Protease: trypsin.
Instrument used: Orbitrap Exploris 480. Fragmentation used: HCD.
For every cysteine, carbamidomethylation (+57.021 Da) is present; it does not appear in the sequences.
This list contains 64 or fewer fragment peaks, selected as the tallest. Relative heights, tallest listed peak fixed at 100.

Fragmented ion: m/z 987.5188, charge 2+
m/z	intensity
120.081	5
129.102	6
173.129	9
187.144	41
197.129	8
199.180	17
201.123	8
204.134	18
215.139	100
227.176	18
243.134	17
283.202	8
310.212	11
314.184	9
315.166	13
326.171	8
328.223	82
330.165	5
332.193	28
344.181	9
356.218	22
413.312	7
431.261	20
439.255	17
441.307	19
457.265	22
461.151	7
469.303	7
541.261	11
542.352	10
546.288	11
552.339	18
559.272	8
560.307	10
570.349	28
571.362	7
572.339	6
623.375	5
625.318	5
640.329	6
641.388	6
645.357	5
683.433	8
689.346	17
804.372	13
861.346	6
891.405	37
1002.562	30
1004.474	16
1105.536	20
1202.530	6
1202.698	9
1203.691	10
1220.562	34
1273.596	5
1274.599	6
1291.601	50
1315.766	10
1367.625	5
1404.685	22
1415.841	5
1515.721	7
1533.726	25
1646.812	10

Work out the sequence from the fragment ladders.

The precursor appears at m/z 987.5188 with charge 2+; its neutral mass is 1973.023 Da.

y ions, from the C-terminus, starting at water plus a proton (19.018):
y2 204.134: +185.116 = a gap that could be G + K
y3 332.193: +128.059 = Q
y4 431.261: +99.068 = V
y5 560.307: +129.046 = E
y6 689.346: +129.039 = E
y7 804.372: +115.026 = D
y8 891.405: +87.033 = S
y10 1105.536: +214.131 = a gap that could be L/I + T
y11 1220.562: +115.026 = D
y12 1291.601: +71.039 = A
y13 1404.685: +113.084 = L/I
y14 1533.726: +129.041 = E
y15 1646.812: +113.086 = L/I
Difference between MH+ and the last y ion: 327.22 = a stretch of undetermined residues

Starting from a proton (1.007), the b series reads from the N-terminus:
b2 215.139: +214.132 = a gap that could be L/I + T
b3 328.223: +113.084 = L/I
b4 441.307: +113.084 = L/I
b5 570.349: +129.042 = E
b6 683.433: +113.084 = L/I

The steps fix <214.132>LLELAD<214.131>SDEEVQ<185.116>, where a mass stands for residues that they leave open. I and L are not distinguished.

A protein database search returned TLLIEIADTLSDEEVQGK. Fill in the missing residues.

Gap 214.132 -> TL (214.132)
Gap 214.131 -> TL (214.132)
Gap 185.116 -> GK (185.116)
Total: 1973.020 Da calculated, 1973.023 Da from the precursor.

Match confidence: 0.99
Assignments: 204.13 y2, 332.19 y3, 431.26 y4, 560.31 y5, 689.35 y6, 804.37 y7, 891.41 y8, 1105.54 y10, 1220.56 y11, 1291.60 y12, 1404.69 y13, 1533.73 y14, 1646.81 y15, 215.14 b2, 328.22 b3, 441.31 b4, 570.35 b5, 683.43 b6, 129.10 y1-H2O, 314.18 y3-H2O, 315.17 y3-NH3, 1273.60 y12-H2O, 1515.72 y14-H2O, 197.13 b2-H2O, 310.21 b3-H2O, 552.34 b5-H2O, 187.14 a2, 413.31 a4, 542.35 a5, 173.13 internal LS-CO, 199.18 internal LL-CO, 201.12 internal LS, 227.18 internal LL, 243.13 internal IE, 330.17 internal DTL, 356.22 internal LIE, 461.15 internal SDEE, 469.30 internal LLIE, 1274.60 y12-H2O M+1